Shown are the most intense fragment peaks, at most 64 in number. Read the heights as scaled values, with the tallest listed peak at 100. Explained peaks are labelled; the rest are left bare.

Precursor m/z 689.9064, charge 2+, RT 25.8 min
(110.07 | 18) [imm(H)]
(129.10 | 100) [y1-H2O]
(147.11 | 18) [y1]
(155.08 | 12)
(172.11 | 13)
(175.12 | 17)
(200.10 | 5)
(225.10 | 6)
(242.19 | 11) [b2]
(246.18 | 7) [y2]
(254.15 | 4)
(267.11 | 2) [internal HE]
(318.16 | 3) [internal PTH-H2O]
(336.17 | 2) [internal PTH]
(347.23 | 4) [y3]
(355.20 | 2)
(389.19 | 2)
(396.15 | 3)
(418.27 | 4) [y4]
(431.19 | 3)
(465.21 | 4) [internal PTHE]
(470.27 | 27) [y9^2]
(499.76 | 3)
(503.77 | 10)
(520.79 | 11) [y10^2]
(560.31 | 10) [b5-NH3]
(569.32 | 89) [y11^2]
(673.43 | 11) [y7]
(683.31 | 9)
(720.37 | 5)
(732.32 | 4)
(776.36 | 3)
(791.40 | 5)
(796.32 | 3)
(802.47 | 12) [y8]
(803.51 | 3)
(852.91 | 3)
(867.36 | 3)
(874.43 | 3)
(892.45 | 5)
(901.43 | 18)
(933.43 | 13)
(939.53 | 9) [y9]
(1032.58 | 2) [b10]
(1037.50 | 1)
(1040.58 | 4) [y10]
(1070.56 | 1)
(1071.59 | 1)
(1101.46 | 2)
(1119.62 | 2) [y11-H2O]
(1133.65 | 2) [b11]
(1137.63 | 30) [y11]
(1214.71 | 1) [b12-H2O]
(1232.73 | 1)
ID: LKPTHEGVVATVK
Certainty: near certain, 99%
Modified residues: none
Formula: C62H107N17O18
Error: +0.2 ppm
Intensity explained: 70%
Cleavages seen: 9 of 12
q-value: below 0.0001
Source protein: Nuclear receptor corepressor 2 (Ncor2, Q9WU42)
Protein's organism: Mus musculus
Neutral mass: 1377.798 Da
Order taken from the database: L1-K2, G7-V9

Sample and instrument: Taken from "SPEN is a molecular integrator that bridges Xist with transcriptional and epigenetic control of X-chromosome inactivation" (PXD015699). Biological source: Mus musculus. The sample: material: nuclear extract; extract: GFP-trap immunoprecipitate. Enzymatic digestion was performed using trypsin. These are HCD spectra acquired on Q Exactive HF-X.